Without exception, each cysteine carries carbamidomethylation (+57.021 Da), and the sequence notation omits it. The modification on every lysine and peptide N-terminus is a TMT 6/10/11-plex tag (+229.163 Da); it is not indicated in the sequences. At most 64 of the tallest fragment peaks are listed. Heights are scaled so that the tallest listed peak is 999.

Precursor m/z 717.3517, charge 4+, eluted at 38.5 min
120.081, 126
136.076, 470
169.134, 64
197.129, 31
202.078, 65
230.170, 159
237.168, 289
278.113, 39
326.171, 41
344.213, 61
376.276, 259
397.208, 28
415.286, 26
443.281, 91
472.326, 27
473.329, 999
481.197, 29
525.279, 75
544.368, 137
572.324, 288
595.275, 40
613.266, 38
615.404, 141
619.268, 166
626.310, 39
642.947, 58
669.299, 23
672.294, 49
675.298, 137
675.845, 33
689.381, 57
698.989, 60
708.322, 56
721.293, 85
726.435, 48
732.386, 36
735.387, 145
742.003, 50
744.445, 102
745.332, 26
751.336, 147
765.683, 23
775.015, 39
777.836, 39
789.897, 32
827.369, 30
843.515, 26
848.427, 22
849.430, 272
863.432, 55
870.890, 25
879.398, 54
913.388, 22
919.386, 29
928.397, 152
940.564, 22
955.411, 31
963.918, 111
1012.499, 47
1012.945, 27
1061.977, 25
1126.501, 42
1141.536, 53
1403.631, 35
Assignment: NVEYNYEFDIVSDAPVEAAPK plus a calcium ion in place of two protons (+37.947 Da), site not determined (90%)
Observed mass: 2865.378 Da
Peak labels: 473.329 y2 | 136.076 Y immonium | 237.168 y2^2 | 572.324 b3 | 849.430 b5 | 376.276 y1 | 230.170 cleaved tag | 735.387 b4 | 615.404 y4 | 544.368 y3 | 120.081 F immonium | 744.445 y5 | 443.281 b2 | 169.134 int. PV-CO | 344.213 b1 | 863.432 y14^2 | 1141.536 b7 | 726.435 y5-H2O | 1012.499 b6 | 326.171 int. PVE | 626.310 y10^2 | 278.113 int. YN | 732.386 y12^2 | 1403.631 b9 | 675.845 y11^2 | 789.897 y13^2 | 197.129 int. PV | 397.208 int. APVE | 843.515 y6 | 415.286 a2 | 940.564 y7

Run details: In terms of species, the sample is from Chryseobacterium sp. P567. Conditions of this sample: strain: WX1; material: cells; time: 24 h; medium: doxycycline degradation medium. The digestion used trypsin. Recorded with HCD fragmentation (instrument: Orbitrap Exploris 480).